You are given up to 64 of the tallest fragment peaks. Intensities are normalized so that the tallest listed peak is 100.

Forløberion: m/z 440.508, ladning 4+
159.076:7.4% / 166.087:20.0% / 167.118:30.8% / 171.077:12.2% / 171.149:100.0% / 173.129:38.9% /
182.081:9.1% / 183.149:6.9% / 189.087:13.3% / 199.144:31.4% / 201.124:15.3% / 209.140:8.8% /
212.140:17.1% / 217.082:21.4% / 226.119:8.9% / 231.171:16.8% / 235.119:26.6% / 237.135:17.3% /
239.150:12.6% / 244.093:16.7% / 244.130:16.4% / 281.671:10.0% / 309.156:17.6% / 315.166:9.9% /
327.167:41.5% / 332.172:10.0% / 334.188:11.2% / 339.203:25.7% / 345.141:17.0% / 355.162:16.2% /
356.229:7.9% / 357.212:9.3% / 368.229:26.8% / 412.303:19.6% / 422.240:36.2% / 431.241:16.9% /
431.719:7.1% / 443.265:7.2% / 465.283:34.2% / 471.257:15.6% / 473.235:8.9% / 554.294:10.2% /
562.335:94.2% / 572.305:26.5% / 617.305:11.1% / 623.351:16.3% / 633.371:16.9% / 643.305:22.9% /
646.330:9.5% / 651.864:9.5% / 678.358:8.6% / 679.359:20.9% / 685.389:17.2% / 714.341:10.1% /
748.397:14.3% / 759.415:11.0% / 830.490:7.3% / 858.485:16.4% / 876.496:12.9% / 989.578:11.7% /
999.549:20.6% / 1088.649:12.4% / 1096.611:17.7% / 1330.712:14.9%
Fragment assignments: y2 +VL at 231.171 | y3 +H at 368.229 | y4 +P at 465.283 | y5 +P at 562.335 | y5++ at 281.671 | y6 +A at 633.371 | y7 +D at 748.397 | y8 +K at 876.496 | y9 +I at 989.578 | y10 +V at 1088.649 | b2 +VV at 199.144 | y8-H2O at 858.485 | a2 at 171.149 | KDA internal at 315.166 | PPH internal at 332.172 | PHV internal at 334.188 | TDQ internal at 345.141 | QKV internal at 356.229 | IKD internal at 357.212 | PPHV internal at 431.241 | DQKV internal at 471.257 | TDQK internal at 473.235
Proposed peptide: VVTDQKVIKDAPPHVL [99%]
Molecular formula: C80H135N21O23; Bonds covered: 10 of 15; Protein's organism: Caenorhabditis elegans; Neutral mass: 1758.003 Da; Order not shown by the fragments: T3-K6, V15-L16

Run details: The sample was sourced from Caenorhabditis elegans. The protease used was chymotrypsin.